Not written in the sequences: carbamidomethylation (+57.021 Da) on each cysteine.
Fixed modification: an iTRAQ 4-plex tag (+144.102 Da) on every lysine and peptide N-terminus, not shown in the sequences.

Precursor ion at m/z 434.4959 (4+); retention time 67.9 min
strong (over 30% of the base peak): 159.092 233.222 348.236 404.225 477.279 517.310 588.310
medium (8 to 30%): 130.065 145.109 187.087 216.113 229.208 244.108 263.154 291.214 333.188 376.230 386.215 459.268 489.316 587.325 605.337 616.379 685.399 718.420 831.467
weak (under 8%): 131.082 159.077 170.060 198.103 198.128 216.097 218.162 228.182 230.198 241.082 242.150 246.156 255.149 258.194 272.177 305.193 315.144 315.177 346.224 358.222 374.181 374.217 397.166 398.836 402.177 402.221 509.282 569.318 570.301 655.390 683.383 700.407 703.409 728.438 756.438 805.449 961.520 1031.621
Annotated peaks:
ion	m/z
y1 +K	291.214
y2 +G	348.236
y3 +E	477.279
y4 +Q	605.337
y5 +L	718.420
y7 +GW	961.520
b1 +T	246.156
b2 +S	333.188
b3 +A	404.225
b4 +L	517.310
b5 +V	616.379
b6 +S	703.409
b8 +AG	831.467
y3-H2O	459.268
y4-H2O	587.325
y4-NH3	588.310
y5-H2O	700.407
b2-H2O	315.177
b3-H2O	386.215
b6-H2O	685.399
b7-H2O	756.438
a1	218.162
a2	305.193
a3	376.230
a4	489.316
internal SA-CO	131.082
internal SA	159.077
internal SAG	216.097
internal GW-CO	216.113
internal LQ	242.150
internal GW	244.108
internal AGW	315.144
internal SAGW	402.177
imm(W)	159.092
tag ion	145.109
Top candidate: TSALVSAGWLQEGK (confidence 0.99)
Modifications: only the fixed ones
Calculated monoisotopic mass: 1733.9556 Da
Mass error: -0.6 ppm
Intensity explained: 79%
Cleavages seen: 13 of 13
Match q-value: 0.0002
Residues the ladder does not order: none

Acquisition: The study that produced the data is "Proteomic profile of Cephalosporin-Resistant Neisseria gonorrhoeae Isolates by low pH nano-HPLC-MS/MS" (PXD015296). The sample analysed here came from Neisseria gonorrhoeae. Experimental condition: material: cells; medium: GC agar; time: 20 h growth; extract: whole-cell lysate, tryptic peptides; itraq channels: reference strain ATCC 49226 (114) and three cephalosporin-resistant clinical isolates (115, 116, 117). The digestion used trypsin. Measurements were performed with Q Exactive as the instrument.